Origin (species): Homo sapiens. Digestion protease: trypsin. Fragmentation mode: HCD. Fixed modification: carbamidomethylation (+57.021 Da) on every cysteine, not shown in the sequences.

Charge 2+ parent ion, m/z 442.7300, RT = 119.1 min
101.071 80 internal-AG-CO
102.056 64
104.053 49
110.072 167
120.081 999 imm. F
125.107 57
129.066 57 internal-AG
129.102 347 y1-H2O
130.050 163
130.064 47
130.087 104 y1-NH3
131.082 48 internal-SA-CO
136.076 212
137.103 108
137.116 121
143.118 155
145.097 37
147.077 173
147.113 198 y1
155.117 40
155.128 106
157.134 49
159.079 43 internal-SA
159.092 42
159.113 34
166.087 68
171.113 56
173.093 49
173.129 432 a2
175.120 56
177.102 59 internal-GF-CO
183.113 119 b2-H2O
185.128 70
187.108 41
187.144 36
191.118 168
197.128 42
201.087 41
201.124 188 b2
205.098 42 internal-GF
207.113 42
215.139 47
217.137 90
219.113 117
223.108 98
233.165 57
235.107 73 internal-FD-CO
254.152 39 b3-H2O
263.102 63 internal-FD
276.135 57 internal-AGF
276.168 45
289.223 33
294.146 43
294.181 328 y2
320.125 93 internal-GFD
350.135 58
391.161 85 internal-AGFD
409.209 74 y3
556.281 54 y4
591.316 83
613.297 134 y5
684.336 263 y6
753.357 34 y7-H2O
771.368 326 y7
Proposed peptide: LSAGFDFK (confidence 99%)
Calculated monoisotopic mass: 883.4440 Da
Mass error: +1.7 ppm
Explained intensity: 59%
Bonds covered: 7 of 7
Order taken from the database: none